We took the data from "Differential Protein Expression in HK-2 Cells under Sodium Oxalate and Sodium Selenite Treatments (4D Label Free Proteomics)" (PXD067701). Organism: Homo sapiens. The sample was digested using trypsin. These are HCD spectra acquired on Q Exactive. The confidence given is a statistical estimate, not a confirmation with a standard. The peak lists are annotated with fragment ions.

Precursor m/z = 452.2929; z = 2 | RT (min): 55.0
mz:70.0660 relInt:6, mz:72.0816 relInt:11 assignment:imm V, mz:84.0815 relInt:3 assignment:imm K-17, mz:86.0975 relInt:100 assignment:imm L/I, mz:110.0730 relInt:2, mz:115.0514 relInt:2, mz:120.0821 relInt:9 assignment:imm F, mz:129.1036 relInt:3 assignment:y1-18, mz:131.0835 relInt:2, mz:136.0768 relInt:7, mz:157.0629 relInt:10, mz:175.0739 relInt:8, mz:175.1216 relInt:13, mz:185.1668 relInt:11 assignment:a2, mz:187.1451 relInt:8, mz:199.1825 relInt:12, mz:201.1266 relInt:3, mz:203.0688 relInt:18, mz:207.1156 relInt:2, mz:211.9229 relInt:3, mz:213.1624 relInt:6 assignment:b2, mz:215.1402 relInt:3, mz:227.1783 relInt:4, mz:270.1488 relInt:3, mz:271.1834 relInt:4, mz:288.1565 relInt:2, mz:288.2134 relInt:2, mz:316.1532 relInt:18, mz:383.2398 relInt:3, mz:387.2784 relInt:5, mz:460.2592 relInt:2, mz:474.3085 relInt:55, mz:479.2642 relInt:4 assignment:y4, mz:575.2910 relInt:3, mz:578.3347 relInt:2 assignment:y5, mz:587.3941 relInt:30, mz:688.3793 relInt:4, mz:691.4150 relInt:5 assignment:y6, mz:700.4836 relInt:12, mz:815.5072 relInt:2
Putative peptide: VLLVFANK (40%)
Neutral mass: 902.571 Da